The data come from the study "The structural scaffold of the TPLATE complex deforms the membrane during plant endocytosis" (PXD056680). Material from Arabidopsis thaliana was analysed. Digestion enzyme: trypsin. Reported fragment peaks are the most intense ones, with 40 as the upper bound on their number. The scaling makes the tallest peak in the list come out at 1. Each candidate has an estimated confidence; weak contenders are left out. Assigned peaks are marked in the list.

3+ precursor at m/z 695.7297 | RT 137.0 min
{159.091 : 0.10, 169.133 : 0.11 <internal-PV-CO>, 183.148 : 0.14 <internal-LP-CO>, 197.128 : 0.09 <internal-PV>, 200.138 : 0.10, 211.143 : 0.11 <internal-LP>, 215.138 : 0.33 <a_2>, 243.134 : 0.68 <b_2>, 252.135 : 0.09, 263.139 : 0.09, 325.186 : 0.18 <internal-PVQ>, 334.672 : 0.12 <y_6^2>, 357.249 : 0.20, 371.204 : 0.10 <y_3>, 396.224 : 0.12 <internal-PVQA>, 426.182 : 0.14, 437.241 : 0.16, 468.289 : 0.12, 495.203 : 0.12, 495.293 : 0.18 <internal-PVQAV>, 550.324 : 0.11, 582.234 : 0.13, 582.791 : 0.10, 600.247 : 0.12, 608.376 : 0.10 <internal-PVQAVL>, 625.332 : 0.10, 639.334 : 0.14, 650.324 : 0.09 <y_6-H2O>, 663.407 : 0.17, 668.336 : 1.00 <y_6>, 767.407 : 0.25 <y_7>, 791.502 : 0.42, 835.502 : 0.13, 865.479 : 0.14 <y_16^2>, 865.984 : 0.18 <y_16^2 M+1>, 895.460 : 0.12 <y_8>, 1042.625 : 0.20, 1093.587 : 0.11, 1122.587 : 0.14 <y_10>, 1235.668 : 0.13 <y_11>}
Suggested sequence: LELPVQAVLNLQVPAEHSK (90%)
Formula: C94H157N25O28; Error: +2.1 ppm; Matched intensity: 60%; Bond coverage: 8 of 18; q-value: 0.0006; Observed mass: 2084.167 Da; Residues whose order the peaks leave open: L1-E2, P4-V8, N10-L11, P14-E16, H17-K19